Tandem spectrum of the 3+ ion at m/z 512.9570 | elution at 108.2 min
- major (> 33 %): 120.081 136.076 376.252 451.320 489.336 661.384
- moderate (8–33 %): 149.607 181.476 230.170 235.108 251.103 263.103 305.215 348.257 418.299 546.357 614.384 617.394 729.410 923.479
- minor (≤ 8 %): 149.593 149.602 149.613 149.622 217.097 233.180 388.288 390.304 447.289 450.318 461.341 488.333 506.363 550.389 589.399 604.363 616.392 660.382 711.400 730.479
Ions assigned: 120.081: imm F, 136.076: imm Y, 235.108: internal-DF-28, 263.103: internal-DF, 305.215: cleaved tag, 348.257: a1, 376.252: b1, 451.320: y1, 461.341: a2, 489.336: b2, 546.357: b3, 614.384: y2, 661.384: b4, 711.400: y3-18, 729.410: y3, 923.479: b6
Peptide candidates: {"[TMTpro]-ALGDFDYK[TMTpro]": 0.99}
Calculated mass: 1535.8481 Da
Precursor mass error: +0.7 ppm
Share of listed intensity explained: 75%
Measured neutral mass: 1535.849 Da

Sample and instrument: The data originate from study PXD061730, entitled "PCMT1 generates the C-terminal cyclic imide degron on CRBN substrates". Organisms in this study: Homo sapiens and Mus musculus. Conditions of this sample: run type: fraction series; material: hippocampus; tmt channels: wild type and Crbn knockout mice (4 each); fraction: 7. Proteolytic enzyme: trypsin. Measured on Orbitrap Eclipse (HCD).